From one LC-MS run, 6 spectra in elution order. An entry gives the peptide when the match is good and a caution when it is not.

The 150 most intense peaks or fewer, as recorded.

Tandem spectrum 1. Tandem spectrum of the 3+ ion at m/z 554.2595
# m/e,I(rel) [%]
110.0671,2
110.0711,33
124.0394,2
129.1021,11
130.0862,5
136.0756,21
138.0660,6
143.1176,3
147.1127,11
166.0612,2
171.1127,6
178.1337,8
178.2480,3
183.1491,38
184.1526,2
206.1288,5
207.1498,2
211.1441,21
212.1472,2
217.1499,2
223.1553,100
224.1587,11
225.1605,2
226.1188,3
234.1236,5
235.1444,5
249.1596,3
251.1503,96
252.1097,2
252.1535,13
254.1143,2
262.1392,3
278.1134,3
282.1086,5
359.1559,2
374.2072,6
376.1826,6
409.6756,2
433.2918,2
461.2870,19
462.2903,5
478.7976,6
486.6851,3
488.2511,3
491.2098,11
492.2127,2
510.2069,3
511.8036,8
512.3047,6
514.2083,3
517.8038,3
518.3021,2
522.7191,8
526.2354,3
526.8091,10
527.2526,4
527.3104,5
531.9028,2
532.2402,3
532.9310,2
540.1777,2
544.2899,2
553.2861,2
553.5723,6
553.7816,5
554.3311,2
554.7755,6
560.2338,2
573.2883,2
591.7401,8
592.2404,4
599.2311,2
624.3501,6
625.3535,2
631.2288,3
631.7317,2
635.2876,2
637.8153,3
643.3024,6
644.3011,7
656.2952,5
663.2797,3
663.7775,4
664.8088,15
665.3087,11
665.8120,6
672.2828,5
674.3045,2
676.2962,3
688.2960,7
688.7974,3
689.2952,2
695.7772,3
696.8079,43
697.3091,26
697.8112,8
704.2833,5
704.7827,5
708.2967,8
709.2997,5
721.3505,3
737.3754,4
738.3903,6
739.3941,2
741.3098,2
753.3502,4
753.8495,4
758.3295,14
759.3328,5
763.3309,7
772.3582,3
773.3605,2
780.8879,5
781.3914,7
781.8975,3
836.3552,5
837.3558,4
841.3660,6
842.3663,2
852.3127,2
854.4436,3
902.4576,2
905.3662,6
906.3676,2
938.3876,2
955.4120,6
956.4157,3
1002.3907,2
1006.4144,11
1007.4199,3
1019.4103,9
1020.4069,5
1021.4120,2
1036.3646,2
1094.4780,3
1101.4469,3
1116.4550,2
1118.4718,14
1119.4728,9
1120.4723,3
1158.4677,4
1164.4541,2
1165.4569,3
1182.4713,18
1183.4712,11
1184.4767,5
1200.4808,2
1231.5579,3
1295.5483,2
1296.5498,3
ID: HLPIYNM(+15.99)DK(+42.01)DNDK
Chance of being right: 90%
Mass error: +0.2 ppm
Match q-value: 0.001
Observed mass: 1659.757 Da
Fragment annotation:
mz,ion
223.1553,a_2
251.1503,b_2
696.8079,y_11-H2O 2+
183.1491,internal LP-CO
110.0711,immonium H
697.3091,y_11-H2O 2+ isotope
136.0756,immonium Y
211.1441,internal LP
461.2870,b_4
1182.4713,y_9-H2O
758.3295,y_6-H2O
252.1535,b_2 isotope
1183.4712,y_9-H2O isotope
224.1587,a_2 isotope
129.1021,y_1-H2O
491.2098,y_4
147.1127,y_1
1019.4103,y_8-H2O
697.8112,y_11-H2O 2+ 2nd isotope
591.7401,y_9-H2O 2+
643.3024,b_10 2+
376.1826,y_3
624.3501,b_5
905.3662,y_7-H2O
374.2072,internal PIY
738.3903,b_6
462.2903,b_4 isotope
1020.4069,y_8-H2O isotope
1184.4767,y_9-H2O 2nd isotope
130.0862,y_1-NH3
759.3328,y_6-H2O isotope
753.3502,y_12-H2O 2+
592.2404,y_9-H2O 2+ isotope
753.8495,y_12-H2O 2+ isotope
143.1176,immonium K(ac)
488.2511,internal PIYN
510.2069,y_8-H2O 2+
262.1392,y_2
1296.5498,y_10-NH3
278.1134,internal YN
225.1605,a_2 2nd isotope
739.3941,b_6 isotope
625.3535,b_5 isotope
1295.5483,y_10-H2O
492.2127,y_4 isotope
433.2918,a_4
1021.4120,y_8-H2O 2nd isotope
359.1559,y_3-NH3
212.1472,internal LP isotope
540.1777,internal YNM(+15.99)D
635.2876,internal PIYNM(+15.99)
184.1526,internal LP-CO isotope
1200.4808,y_9
906.3676,y_7-H2O isotope

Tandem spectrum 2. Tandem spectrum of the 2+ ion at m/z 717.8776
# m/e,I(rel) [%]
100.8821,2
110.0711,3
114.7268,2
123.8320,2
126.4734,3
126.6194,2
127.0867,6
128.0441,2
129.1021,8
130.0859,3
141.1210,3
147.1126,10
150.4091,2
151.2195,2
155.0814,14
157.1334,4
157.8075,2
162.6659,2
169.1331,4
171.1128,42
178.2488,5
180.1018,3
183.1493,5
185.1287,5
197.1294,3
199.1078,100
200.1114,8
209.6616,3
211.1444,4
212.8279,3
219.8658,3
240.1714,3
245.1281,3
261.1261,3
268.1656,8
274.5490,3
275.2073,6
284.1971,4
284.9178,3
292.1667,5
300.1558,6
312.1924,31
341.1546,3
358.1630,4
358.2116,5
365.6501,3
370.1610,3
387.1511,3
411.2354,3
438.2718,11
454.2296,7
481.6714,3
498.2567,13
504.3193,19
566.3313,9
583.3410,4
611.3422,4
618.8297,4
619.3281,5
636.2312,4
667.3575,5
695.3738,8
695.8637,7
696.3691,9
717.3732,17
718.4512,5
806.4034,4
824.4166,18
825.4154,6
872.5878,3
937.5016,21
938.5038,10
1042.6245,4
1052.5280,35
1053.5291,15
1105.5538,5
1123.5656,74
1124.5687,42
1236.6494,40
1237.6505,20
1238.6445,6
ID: (+26.02)-TAIADIEEQYKK
Chance of being right: 55%
Observed mass: 1433.741 Da
Fragment annotation:
mz,ion
199.1078,b_2
1123.5656,y_9
171.1128,a_2
1124.5687,y_9 isotope
1236.6494,y_10
1052.5280,y_8
312.1924,b_3
937.5016,y_7
1237.6505,y_10 isotope
824.4166,y_6
1053.5291,y_8 isotope
498.2567,b_5
438.2718,y_3
147.1126,y_1
938.5038,y_7 isotope
566.3313,y_4
200.1114,b_2 isotope
695.3738,y_5
129.1021,y_1-H2O
1238.6445,y_10 2nd isotope
300.1558,internal IAD
275.2073,y_2
825.4154,y_6 isotope
292.1667,internal YK
1105.5538,y_9-H2O
619.3281,y_10 2+ isotope
185.1287,internal AI
284.1971,a_3
157.1334,internal AI-CO
358.1630,internal DIE
611.3422,b_6
806.4034,y_6-H2O
618.8297,y_10 2+
130.0859,y_1-NH3
387.1511,internal EEQ

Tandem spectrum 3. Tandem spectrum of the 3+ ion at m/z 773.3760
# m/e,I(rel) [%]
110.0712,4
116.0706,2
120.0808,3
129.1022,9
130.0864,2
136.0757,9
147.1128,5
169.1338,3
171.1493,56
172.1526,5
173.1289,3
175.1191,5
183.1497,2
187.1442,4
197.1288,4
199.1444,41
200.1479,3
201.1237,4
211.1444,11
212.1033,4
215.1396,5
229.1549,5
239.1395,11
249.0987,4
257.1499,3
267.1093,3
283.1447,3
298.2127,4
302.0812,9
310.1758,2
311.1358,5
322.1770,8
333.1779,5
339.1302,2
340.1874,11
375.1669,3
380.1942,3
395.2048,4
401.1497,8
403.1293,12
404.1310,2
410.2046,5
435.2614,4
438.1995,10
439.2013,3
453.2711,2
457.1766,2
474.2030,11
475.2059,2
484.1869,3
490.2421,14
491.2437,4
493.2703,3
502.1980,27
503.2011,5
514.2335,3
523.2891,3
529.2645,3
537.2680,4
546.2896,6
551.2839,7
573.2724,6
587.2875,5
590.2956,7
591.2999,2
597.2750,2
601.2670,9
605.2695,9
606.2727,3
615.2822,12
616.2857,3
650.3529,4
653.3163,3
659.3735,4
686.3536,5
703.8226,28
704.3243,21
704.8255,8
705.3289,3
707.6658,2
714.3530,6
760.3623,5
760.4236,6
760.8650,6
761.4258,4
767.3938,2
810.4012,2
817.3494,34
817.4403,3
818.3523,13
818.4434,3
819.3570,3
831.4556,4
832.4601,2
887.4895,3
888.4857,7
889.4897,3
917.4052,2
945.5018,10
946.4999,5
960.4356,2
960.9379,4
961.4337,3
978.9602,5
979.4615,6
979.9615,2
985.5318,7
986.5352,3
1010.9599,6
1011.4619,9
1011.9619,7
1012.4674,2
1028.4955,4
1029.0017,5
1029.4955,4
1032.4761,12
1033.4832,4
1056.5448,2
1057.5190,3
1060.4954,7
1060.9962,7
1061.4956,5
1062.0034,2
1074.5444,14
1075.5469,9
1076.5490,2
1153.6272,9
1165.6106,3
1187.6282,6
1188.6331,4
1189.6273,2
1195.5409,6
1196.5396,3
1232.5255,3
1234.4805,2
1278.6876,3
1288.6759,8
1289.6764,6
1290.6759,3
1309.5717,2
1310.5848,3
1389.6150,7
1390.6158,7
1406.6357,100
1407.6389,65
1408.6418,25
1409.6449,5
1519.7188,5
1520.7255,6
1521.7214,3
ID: VVVTN(-17.03)GM(+15.99)VIPNYSKPDDWER
Chance of being right: 70%
Observed mass: 2317.106 Da
Fragment annotation:
mz,ion
1406.6357,y_11
1407.6389,y_11 isotope
171.1493,a_2
199.1444,b_2
817.3494,y_6
703.8226,y_11 2+
1408.6418,y_11 2nd isotope
704.3243,y_11 2+ isotope
490.2421,y_3
818.3523,y_6 isotope
403.1293,internal TN(-17.03)GM(+15.99)
1032.4761,y_8
211.1444,internal IP
605.2695,y_4
136.0757,immonium Y
1011.4619,y_17 2+ isotope
302.0812,internal N(-17.03)GM(+15.99)
704.8255,y_11 2+ 2nd isotope
401.1497,internal N(-17.03)GM(+15.99)V
1060.9962,y_18 2+ isotope
1389.6150,y_11-NH3
590.2956,internal PNYSK
1011.9619,y_17 2+ 2nd isotope
1060.4954,y_18 2+
1390.6158,y_11-NH3 isotope
1010.9599,y_17 2+
1520.7255,y_12 isotope
760.8650,y_12 2+ isotope
1195.5409,y_9
979.4615,y_17-CH4SO 2+ isotope
1029.0017,y_18-CH4SO 2+ isotope
1519.7188,y_12
760.3623,y_12 2+
1409.6449,y_11 3rd isotope
172.1526,a_2 isotope
1061.4956,y_18 2+ 2nd isotope
175.1191,y_1
978.9602,y_17-CH4SO 2+
1028.4955,y_18-CH4SO 2+
212.1033,internal PN
960.9379,y_16 2+ isotope
1029.4955,y_18-CH4SO 2+ 2nd isotope
1033.4832,y_8 isotope
298.2127,b_3
201.1237,internal VT
491.2437,y_3 isotope
1310.5848,y_10 isotope
173.1289,internal VT-CO
375.1669,internal PNY
961.4337,y_16 2+ 2nd isotope
819.3570,y_6 2nd isotope
1196.5396,y_9 isotope
705.3289,y_11 2+ 3rd isotope
606.2727,y_4 isotope
200.1479,b_2 isotope
1521.7214,y_12 2nd isotope
404.1310,internal TN(-17.03)GM(+15.99) isotope
183.1497,internal IP-CO
1309.5717,y_10
960.4356,y_16 2+
1062.0034,y_18 2+ 3rd isotope
1012.4674,y_17 2+ 3rd isotope
591.2999,internal PNYSK isotope
979.9615,y_17-CH4SO 2+ 2nd isotope

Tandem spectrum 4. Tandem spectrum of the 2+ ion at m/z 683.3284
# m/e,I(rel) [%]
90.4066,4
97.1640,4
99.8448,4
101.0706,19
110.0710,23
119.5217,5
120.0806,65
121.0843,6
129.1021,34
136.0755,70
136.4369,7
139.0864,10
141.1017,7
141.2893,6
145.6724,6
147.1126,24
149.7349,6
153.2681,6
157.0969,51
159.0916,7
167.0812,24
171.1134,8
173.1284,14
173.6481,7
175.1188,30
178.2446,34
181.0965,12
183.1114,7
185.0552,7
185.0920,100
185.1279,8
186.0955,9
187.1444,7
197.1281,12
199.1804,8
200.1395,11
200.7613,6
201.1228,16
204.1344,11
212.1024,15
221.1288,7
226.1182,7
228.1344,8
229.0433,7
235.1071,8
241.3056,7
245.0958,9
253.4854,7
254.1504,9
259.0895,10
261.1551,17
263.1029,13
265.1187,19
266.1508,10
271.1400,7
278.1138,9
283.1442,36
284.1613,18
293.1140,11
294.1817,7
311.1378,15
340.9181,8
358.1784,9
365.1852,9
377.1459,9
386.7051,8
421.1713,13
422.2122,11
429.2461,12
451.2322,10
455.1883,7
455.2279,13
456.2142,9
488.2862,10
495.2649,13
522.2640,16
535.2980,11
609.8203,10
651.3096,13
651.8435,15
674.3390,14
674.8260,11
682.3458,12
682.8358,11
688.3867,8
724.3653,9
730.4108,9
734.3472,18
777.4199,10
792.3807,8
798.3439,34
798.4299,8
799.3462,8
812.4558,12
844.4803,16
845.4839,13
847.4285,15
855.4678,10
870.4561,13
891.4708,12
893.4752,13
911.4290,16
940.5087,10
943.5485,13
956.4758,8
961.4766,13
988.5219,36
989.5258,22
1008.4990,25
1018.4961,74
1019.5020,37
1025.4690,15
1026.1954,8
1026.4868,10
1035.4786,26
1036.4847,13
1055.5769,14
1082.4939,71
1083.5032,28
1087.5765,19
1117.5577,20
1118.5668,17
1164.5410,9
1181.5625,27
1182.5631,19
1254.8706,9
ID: (+42.01)-AAVGNIM(+15.99)EAFER
Chance of being right: 85%
Mass error: +2.0 ppm
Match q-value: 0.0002
Observed mass: 1364.642 Da
Fragment annotation:
mz,ion
185.0920,b_2
1018.4961,y_9-CH4SO
1082.4939,y_9
120.0806,immonium F
157.0969,a_2
1019.5020,y_9-CH4SO isotope
798.3439,y_6
175.1188,y_1
1083.5032,y_9 isotope
1181.5625,y_10
167.0812,b_2-H2O
1117.5577,y_10-CH4SO
1182.5631,y_10 isotope
734.3472,y_6-CH4SO
284.1613,b_3
1118.5668,y_10-CH4SO isotope
522.2640,y_4
911.4290,y_7
847.4285,y_7-CH4SO
1025.4690,y_8
455.2279,b_5
961.4766,y_8-CH4SO
651.3096,y_5
451.2322,y_3
266.1508,b_3-H2O
1164.5410,y_10-NH3
456.2142,y_7 2+
186.0955,b_2 isotope
228.1344,internal AVG
799.3462,y_6 isotope
271.1400,internal VGN
121.0843,immonium F isotope

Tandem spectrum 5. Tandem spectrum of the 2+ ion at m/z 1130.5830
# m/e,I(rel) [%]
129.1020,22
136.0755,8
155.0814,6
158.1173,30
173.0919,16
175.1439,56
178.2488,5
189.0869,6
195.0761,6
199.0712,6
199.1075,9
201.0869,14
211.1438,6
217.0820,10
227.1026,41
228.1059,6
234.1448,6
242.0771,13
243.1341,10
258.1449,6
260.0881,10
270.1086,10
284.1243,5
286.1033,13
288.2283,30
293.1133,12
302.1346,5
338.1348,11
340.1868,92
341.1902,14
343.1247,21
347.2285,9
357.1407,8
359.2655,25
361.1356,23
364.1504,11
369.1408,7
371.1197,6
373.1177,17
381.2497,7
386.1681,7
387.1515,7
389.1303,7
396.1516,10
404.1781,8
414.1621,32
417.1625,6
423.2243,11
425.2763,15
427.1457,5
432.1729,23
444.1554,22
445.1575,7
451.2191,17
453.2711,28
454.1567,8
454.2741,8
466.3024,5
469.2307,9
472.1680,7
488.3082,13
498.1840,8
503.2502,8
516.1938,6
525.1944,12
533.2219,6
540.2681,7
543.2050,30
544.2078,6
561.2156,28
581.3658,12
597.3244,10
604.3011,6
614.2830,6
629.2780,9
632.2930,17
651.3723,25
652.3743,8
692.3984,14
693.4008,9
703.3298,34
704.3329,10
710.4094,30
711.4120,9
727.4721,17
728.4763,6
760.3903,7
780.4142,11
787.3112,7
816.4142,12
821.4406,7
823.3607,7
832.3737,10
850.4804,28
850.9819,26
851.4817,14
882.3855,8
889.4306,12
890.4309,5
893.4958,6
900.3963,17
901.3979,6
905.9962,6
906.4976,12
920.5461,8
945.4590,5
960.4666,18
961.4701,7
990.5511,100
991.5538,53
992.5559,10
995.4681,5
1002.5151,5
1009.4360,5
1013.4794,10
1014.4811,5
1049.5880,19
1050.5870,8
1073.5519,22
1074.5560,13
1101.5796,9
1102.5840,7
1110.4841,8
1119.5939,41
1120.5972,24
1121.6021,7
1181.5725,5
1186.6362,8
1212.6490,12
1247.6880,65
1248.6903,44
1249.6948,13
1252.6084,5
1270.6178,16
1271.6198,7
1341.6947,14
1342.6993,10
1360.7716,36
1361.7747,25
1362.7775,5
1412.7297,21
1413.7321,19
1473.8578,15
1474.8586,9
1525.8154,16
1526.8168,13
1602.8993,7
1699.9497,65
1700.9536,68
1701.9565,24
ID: unknown
Observed mass: 2259.151 Da

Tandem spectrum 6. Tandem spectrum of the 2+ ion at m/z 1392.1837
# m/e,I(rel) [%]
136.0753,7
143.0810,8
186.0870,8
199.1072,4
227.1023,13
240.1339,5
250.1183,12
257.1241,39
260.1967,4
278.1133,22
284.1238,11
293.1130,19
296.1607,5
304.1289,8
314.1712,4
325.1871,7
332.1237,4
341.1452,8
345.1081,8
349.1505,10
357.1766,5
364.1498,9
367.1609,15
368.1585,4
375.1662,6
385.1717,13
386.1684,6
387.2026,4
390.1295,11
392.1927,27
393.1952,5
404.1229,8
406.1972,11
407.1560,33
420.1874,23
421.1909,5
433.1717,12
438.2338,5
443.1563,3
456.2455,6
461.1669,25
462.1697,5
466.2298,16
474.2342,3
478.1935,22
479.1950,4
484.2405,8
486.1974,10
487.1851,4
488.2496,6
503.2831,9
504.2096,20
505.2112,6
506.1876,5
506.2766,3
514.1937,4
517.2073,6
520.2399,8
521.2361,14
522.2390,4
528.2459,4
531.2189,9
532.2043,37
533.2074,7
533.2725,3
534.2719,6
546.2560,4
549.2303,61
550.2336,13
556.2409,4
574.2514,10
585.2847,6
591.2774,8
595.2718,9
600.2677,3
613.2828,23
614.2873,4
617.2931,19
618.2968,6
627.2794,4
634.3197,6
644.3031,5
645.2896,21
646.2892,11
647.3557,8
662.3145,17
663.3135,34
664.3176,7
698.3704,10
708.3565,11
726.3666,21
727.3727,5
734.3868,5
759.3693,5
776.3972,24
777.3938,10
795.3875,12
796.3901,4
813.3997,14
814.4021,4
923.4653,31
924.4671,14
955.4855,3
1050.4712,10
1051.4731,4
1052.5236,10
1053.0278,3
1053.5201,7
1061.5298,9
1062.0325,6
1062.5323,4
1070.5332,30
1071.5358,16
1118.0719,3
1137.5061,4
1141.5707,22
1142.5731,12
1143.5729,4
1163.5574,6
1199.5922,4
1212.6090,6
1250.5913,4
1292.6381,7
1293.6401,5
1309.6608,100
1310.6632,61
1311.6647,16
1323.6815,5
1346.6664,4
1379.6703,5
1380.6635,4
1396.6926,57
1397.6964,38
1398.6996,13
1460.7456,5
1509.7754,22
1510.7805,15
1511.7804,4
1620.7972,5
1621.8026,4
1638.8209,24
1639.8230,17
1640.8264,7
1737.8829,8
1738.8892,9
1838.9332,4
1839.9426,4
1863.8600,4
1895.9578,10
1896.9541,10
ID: no confident match
Observed mass: 2782.353 Da

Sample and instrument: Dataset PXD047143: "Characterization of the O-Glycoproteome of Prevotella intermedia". The origin of the sample is Prevotella intermedia ATCC 25611 = DSM 20706. Sample details: strain: ATCC 25611. Proteins were digested with trypsin. Mass spectrometer used: Orbitrap Fusion Lumos.